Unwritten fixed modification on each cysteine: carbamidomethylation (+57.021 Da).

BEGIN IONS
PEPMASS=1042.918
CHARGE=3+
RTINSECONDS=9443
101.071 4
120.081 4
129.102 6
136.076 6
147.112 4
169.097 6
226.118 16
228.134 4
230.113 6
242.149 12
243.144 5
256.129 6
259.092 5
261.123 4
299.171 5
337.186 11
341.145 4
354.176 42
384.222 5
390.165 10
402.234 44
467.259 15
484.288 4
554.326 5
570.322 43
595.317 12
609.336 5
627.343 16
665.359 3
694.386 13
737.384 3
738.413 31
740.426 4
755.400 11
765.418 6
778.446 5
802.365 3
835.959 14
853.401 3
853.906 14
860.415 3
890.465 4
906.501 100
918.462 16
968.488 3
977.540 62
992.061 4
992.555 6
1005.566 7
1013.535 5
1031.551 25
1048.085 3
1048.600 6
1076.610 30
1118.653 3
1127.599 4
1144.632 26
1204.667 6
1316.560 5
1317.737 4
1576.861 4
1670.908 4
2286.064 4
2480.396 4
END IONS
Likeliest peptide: AGGITQVQYILPTLPQQLQVAPAPAPAPGTK at M+1
Reliability: probable, 90%
Theoretical neutral mass: 3124.7285 Da
Neutral mass: 3125.732 Da (M+1 peak)
Assignments: {"101.071": "a2", "129.102": "y1-H2O", "136.076": "immonium Y", "147.112": "y1", "169.097": "int. AP", "226.118": "int. PQ", "228.134": "y5-H2O^2", "230.113": "int. TQ", "242.149": "int. QL", "256.129": "int. PGT", "299.171": "b4", "337.186": "int. APAP", "354.176": "int. PQQ", "384.222": "y4-H2O", "402.234": "y4", "467.259": "int. LPQQ", "570.322": "y6", "595.317": "int. PQQLQ", "609.336": "b7-H2O", "627.343": "b7", "665.359": "int. PTLPQQ", "694.386": "int. PQQLQV", "737.384": "b8-H2O", "738.413": "y8", "755.400": "b8", "835.959": "y17^2", "890.465": "a9", "906.501": "y10", "918.462": "b9", "977.540": "y11", "1013.535": "b10-H2O", "1031.551": "b10", "1048.085": "y21^2", "1076.610": "y12", "1127.599": "b11-NH3", "1144.632": "b11", "1204.667": "y13", "1317.737": "y14", "1670.908": "y17"}

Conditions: This sample is of Homo sapiens origin. Recorded for this sample: method: strong cation exchange fractionation; extract: strong cation exchange peptide fraction; fraction: SCX fraction 3. Protease: trypsin. Fragmented by HCD.